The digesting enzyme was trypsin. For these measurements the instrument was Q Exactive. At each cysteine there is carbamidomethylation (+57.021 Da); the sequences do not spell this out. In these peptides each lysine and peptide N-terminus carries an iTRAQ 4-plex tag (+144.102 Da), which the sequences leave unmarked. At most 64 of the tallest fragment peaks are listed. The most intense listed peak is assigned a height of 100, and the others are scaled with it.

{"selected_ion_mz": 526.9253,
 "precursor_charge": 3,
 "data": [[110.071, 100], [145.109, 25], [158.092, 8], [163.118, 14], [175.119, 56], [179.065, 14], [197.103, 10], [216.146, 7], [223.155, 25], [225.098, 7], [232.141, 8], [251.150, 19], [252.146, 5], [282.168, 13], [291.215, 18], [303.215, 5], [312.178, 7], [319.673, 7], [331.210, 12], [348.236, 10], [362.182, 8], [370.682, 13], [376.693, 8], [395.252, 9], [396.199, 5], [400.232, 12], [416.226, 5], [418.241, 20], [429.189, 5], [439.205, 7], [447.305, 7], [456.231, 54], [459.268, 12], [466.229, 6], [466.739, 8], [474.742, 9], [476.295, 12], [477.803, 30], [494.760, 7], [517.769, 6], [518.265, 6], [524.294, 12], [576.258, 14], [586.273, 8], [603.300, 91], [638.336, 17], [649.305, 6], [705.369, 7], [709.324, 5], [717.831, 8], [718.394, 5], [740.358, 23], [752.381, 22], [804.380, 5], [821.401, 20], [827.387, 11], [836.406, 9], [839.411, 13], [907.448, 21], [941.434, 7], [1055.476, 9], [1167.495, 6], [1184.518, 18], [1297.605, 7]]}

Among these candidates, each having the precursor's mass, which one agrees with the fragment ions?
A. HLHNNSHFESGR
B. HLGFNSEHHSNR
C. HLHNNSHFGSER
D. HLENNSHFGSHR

D: HLENNSHFGSHR.

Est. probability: 99%
Peak identities: immonium H at 110.071; y(5) at 603.300; y(1) at 175.119; y(4) at 456.231; cleaved tag at 145.109; y(6) at 740.358; b(5) at 752.381; b(6)-H2O at 821.401; y(10) at 1184.518; b(4) at 638.336; b(1) at 282.168; y(6)^2 at 370.682; b(6) at 839.411; b(3) at 524.294; y(7) at 827.387; internal SH-CO at 197.103; y(9) at 1055.476; b(2) at 395.252; b(5)^2 at 376.693; y(5)-NH3 at 586.273; y(1)-NH3 at 158.092; y(11) at 1297.605; y(8) at 941.434; y(4)-NH3 at 439.205; b(4)^2 at 319.673; internal SH at 225.098; y(2) at 312.178; y(10)-NH3 at 1167.495; y(11)^2 at 649.305; internal SHFG at 429.189